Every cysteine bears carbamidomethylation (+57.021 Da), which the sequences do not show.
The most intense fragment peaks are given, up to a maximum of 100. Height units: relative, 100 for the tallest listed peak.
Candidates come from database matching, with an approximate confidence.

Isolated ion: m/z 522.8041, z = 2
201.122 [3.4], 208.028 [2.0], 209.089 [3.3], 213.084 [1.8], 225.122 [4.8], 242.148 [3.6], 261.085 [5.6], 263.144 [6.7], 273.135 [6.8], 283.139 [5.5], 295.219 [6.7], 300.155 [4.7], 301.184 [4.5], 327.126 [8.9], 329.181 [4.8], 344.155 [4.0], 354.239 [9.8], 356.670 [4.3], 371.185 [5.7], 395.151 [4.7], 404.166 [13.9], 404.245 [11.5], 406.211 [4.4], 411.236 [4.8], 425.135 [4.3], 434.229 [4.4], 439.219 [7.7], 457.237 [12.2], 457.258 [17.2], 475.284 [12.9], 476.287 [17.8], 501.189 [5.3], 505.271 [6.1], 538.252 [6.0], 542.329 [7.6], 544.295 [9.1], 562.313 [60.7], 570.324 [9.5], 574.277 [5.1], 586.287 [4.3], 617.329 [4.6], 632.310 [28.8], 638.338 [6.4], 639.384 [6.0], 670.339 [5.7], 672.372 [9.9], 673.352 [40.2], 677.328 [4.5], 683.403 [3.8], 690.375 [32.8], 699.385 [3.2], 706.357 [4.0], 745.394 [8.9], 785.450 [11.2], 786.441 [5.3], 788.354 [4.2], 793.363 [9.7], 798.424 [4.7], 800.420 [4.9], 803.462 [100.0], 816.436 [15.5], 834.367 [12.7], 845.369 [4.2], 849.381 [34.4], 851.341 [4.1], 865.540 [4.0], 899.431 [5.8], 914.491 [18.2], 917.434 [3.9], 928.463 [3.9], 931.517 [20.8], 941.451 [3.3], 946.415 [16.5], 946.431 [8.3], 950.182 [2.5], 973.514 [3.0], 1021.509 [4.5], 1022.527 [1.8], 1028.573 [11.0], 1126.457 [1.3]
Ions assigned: 201.12: internal IS, 225.12: b2-NH3, 242.15: b2, 329.18: internal LQS, 344.16: internal QSAG, 404.25: y4, 457.24: internal QLQS, 457.26: y9-H2O++, 475.28: y5, 542.33: a5, 544.30: y6-H2O, 562.31: y6, 570.32: b5, 672.37: y7-H2O, 673.35: y7-NH3, 690.38: y7, 785.45: y8-H2O, 786.44: y8-NH3, 803.46: y8, 914.49: y9-NH3, 931.52: y9
Peptide call: LQLQSAGISK [near certain]
Mods: none; Molecular formula: C45H81N13O15; Mass error: -3.7 ppm; Explained intensity: 50%; Protein match: B box and SPRY domain-containing protein (Bspry, Q80YW5); Protein's organism: Mus musculus; Precursor neutral mass: 1043.594 Da; Order taken from the database: G7-K10

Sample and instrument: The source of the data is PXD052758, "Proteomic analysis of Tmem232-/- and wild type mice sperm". The biological source of the sample is Mus musculus. Proteins were proteolysed with trypsin. Tandem mass spectra were obtained on timsTOF Pro. Multiply charged fragments may be listed at their singly charged m/z, since the data were charge-deconvoluted.